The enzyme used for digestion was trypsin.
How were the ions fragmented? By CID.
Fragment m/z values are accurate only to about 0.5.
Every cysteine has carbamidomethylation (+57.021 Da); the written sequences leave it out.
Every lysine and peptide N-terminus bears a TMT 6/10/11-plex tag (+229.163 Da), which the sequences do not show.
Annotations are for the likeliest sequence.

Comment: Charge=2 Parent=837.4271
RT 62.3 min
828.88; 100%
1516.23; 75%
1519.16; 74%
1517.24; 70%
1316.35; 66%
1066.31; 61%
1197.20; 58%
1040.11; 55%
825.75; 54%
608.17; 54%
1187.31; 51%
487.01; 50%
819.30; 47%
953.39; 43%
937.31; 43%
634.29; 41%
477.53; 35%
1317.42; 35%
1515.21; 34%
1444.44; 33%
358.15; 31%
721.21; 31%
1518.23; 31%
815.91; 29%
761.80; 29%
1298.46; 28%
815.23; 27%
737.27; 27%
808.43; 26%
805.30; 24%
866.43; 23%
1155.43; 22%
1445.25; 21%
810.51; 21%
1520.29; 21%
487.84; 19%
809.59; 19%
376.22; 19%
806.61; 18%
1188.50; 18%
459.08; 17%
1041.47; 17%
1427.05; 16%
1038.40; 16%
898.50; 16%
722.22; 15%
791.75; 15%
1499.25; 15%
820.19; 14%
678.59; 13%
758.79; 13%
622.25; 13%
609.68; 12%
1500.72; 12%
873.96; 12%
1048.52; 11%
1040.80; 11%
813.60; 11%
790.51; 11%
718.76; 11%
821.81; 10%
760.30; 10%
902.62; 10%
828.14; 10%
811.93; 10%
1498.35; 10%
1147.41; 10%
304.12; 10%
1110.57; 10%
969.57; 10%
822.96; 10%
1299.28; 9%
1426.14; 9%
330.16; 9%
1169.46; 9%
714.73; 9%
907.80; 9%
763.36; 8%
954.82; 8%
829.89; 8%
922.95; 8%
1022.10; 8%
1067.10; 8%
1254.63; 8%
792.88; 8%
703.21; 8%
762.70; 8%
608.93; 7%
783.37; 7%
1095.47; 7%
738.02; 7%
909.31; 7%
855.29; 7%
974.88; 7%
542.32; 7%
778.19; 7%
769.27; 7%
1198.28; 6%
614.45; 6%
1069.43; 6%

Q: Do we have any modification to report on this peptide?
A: None to report.

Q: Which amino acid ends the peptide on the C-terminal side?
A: Lysine, i.e. K.

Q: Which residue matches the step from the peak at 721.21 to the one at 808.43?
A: Difference 87.22, in line with serine (S) (residue mass 87.03).

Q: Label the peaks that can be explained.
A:
| m/z | ion |
|---|---|
| 330.16 | a1 |
| 358.15 | b1 |
| 376.22 | y1 |
| 459.08 | a2 |
| 487.01 | b2 |
| 487.84 | b2 isotope |
| 608.17 | y3 |
| 634.29 | b3 |
| 703.21 | b4-H2O |
| 721.21 | b4 |
| 722.22 | b4 isotope |
| 737.27 | y4 |
| 808.43 | b5 |
| 828.14 | precursor-H2O^2+ |
| 866.43 | y5 |
| 909.31 | a6 |
| 937.31 | b6 |
| 953.39 | y6 |
| 1040.11 | y7 |
| 1066.31 | b7 |
| 1169.46 | y8-H2O or a8 |
| 1187.31 | y8 |
| 1188.50 | y8 isotope |
| 1197.20 | b8 |
| 1198.28 | b8 isotope |
| 1298.46 | b9 |
| 1299.28 | b9 isotope |
| 1316.35 | y9 |
| 1317.42 | y9 isotope |

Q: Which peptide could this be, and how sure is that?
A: QEFSSEEMTK (very high, 99%)

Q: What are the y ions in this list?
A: y1, y3, y4, y5, y6, y7, y8 and y9.

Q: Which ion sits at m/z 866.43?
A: The m/z 866.43 peak is y5, meaning the last 5 residues (EEMTK), charge 1+.

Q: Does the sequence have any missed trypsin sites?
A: Missed sites: 0.

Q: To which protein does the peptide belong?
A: Vascular cell adhesion protein 1 (Vcam1, P29533, Mus musculus), residues 162 to 171 (not unique: other genes encoding it, 1).